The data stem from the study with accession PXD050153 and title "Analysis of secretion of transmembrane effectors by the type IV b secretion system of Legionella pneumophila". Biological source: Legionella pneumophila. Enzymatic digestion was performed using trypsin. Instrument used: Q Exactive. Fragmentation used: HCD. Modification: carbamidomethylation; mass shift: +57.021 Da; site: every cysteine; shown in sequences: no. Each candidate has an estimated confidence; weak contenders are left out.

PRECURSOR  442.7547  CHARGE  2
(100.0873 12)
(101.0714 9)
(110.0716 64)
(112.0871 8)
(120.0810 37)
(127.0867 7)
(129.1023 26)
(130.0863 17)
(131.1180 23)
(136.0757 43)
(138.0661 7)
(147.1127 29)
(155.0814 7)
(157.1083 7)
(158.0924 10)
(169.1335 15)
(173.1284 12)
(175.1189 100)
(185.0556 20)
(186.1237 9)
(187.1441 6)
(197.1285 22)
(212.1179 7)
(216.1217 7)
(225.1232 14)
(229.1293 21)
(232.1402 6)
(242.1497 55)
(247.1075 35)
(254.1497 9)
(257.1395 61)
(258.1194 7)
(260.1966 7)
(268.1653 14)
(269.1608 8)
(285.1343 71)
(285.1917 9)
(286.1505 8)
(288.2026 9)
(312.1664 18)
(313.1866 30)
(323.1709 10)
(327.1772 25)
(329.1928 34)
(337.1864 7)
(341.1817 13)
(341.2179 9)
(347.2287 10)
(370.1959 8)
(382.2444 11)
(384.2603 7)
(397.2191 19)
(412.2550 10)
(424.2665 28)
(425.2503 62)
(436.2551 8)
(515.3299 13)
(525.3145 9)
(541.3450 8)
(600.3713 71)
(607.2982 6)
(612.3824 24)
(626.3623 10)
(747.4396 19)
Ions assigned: 110.0716 is imm H, 120.0810 is imm F, 129.1023 is y1-H2O, 130.0863 is y1-NH3, 147.1127 is y1, 254.1497 is internal-PGV, 257.1395 is a2, 260.1966 is y2, 285.1343 is b2, 341.1817 is internal-PGVS, 347.2287 is y3, 600.3713 is y6, 607.2982 is b6-H2O, 747.4396 is y7
Top candidate: HFPGVSIK
Conf.: high
Molecular formula: C42H65N11O10; Explained intensity: 34%; Backbone bonds with an ion: 5 of 7; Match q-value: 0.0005; Order not shown by the fragments: P3-V5